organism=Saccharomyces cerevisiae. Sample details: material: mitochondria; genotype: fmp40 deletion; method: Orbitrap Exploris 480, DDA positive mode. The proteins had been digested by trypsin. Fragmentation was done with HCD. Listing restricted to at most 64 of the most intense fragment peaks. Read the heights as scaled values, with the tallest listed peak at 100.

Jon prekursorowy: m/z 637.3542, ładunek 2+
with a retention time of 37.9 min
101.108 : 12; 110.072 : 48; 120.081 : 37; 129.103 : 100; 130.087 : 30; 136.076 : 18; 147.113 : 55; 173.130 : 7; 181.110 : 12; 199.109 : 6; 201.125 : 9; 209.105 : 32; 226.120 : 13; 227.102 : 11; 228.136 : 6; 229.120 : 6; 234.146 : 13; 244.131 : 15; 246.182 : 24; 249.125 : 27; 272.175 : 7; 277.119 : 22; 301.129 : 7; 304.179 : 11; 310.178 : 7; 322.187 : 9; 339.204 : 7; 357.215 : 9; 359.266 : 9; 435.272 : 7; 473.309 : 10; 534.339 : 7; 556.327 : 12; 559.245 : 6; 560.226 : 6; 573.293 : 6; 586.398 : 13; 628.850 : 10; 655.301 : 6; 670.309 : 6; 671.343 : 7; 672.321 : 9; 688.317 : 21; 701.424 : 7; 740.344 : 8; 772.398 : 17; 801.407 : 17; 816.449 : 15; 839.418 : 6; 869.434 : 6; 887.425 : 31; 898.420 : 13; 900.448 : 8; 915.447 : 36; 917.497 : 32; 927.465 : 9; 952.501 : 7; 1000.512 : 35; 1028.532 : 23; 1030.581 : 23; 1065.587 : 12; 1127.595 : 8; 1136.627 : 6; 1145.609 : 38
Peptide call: KDLTDDINLVK - 99%
PTMs: none | Theoretical neutral mass: 1272.6925 Da | Error: +1.0 ppm | Share of listed intensity explained: 56% | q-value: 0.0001 | Neutral mass: 1272.694 Da
Peak labels:
* 101.11 = a1
* 129.10 = y1-H2O
* 130.09 = y1-NH3
* 147.11 = y1
* 201.13 = internal-DL-CO
* 226.12 = b2-H2O
* 227.10 = b2-NH3
* 228.14 = internal-IN
* 229.12 = internal-DL
* 244.13 = b2
* 246.18 = y2
* 339.20 = b3-H2O
* 357.22 = b3
* 359.27 = y3
* 473.31 = y4
* 573.29 = b5
* 586.40 = y5
* 628.85 = precursor-NH3^2
* 670.31 = b6-H2O
* 688.32 = b6
* 701.42 = y6
* 801.41 = b7
* 816.45 = y7
* 898.42 = b8-NH3
* 915.45 = b8
* 917.50 = y8
* 1028.53 = b9
* 1030.58 = y9
* 1127.60 = b10
* 1145.61 = y10
Another precursor seems to contribute: HALIVYDDLSK (2+), giving b2 209.11, y2 234.15, b3 322.19, b4 435.27, b5 534.34, y6 740.34, y7 839.42, b8 927.47, y8 952.50, y9 1065.59, y10 1136.63